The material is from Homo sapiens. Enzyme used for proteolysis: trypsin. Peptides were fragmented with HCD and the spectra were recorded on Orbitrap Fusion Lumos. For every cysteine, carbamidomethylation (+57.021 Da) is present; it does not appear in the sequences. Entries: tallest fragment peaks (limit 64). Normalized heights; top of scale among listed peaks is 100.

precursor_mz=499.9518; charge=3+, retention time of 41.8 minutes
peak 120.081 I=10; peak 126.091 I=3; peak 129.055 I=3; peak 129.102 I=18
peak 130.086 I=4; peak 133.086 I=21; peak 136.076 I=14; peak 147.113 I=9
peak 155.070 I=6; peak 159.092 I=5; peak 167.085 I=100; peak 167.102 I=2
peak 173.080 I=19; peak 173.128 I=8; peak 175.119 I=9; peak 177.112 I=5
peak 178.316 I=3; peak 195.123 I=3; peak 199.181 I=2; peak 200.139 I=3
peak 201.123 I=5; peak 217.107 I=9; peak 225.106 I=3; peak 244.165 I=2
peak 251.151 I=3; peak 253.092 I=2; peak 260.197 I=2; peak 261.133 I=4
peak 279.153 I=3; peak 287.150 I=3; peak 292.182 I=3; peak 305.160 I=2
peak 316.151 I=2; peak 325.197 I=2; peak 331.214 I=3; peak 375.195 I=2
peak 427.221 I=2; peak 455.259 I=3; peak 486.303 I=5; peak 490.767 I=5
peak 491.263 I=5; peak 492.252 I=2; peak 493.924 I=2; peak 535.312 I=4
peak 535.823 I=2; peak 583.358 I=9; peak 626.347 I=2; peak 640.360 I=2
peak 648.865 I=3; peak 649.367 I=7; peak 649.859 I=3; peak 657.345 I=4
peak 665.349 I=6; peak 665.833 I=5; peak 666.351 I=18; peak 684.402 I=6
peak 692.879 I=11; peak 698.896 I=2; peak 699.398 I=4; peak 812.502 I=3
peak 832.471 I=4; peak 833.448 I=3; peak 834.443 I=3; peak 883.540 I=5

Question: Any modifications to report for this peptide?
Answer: Negative.

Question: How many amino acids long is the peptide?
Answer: Peptide length = 13 residues.

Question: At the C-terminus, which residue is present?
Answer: That is arginine (R).

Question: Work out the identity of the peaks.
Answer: 159.092 is Imm-W; 173.128 is a2; 175.119 is y1; 201.123 is b2; 292.182 is y5^2+; 316.151 is b3; 486.303 is y4; 535.312 is y9^2+; 583.358 is y5; 640.360 is y11-18^2+; 649.367 is y11^2+; 684.402 is y6; 692.879 is y12^2+; 812.502 is y7; 883.540 is y8

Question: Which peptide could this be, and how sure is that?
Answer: LSDIWAKTPPITR (confidence 99%)

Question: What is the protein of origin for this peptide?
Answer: 7-dehydrocholesterol reductase (DHCR7, Q9UBM7), residues 82 to 94.

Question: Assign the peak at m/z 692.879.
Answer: You are looking at y12^2+ at m/z 692.879, which corresponds to the last 12 residues (SDIWAKTPPITR), charge 2+.

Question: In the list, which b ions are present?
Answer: b2 and b3.